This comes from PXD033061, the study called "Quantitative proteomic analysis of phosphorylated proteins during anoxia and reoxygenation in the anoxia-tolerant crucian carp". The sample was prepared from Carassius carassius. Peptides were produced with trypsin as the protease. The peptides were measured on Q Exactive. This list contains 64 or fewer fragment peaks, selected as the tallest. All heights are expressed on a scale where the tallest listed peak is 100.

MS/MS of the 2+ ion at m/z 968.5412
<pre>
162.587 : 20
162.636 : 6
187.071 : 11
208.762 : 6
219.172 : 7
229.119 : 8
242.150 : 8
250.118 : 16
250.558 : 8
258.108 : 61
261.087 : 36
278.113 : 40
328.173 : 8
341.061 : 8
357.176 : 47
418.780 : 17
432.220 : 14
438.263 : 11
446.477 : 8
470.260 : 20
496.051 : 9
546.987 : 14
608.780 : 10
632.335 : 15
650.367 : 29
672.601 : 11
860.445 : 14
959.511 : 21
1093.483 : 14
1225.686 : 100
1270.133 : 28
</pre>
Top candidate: DAAVILQPYFTSTGLVIK
Estimated confidence: 90%
PTMs: none | Precursor error: -2.0 ppm | Matched intensity: 39% | Source protein: Cytoplasmic dynein 1 heavy chain 1 (LOC113098458, A0A6P6PDZ4) | Position in protein: 2417-2434 | Precursor neutral mass: 1935.068 Da
Matched peaks: 187.07 is b2; 242.15 is int(AAV); 258.11 is b3; 357.18 is b4; 470.26 is b5; 1225.69 is y11
Probably co-isolated: NYSPYYNTIDDLKDQIVDLTVGNNK (3+, m/z 968.14): 278.11 is b2; 432.22 is y4; 632.34 is y6; 860.45 is y8; 959.51 is y9